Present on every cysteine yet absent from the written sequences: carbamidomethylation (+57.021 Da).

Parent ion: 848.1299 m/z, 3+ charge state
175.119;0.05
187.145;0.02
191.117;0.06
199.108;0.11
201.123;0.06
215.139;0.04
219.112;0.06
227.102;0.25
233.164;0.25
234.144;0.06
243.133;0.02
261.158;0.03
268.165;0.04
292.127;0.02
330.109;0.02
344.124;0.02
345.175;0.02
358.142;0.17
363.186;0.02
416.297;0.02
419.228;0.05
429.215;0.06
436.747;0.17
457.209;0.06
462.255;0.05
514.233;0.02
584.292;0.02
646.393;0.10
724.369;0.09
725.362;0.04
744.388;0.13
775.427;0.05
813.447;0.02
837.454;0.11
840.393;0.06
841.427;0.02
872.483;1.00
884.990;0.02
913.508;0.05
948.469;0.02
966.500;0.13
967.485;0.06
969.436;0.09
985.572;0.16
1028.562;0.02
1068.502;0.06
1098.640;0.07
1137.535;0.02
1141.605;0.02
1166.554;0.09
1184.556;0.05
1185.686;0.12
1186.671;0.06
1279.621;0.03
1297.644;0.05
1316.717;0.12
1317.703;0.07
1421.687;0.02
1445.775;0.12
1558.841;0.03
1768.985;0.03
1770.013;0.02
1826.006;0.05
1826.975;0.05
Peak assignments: 416.297 = y3 +LRK, 646.393 = y5 +TE, 775.427 = y6 +E, 872.483 = y7 +P, 436.747 = y7²⁺, 985.572 = y8 +I, 1098.640 = y9 +L, 1185.686 = y10 +S, 1316.717 = y11 +M, 1445.775 = y12 +E, 1558.841 = y13 +L, 1768.985 = y15 +PL, 884.990 = y15²⁺, 1826.006 = y16 +G, 913.508 = y16²⁺, 1028.562 = y18²⁺ +MV, 1141.605 = y20²⁺ +PE, 261.158 = b2 +FI, 966.500 = b9-H2O, 233.164 = a2, 199.108 = internal PE-CO, 201.123 = internal SL, 215.139 = internal LE-CO, 227.102 = internal PE, 243.133 = internal LE, 268.165 = internal GPL, 358.142 = internal PEM, 457.209 = internal PEMV, 514.233 = internal PEMVG
Candidate: FIPEMVGPLLEMSLIPETELRK (prob. 99%)
Mods: none
Monoisotopic mass: 2541.3587 Da
Precursor error: +3.6 ppm
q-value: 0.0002
From protein: Dedicator of cytokinesis 1 (DPMN_068051, A0A9D3Z0D1)
Stretches of unproven order: F1-I2, P3-E4, M5-V6, P8-L9, T18-E19, L20-K22

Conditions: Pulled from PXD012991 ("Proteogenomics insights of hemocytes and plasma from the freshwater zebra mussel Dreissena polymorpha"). Source species: Dreissena polymorpha. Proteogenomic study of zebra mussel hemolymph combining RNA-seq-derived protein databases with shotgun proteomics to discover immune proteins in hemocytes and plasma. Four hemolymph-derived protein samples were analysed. Cleavage enzyme: trypsin. Data were collected on Q Exactive.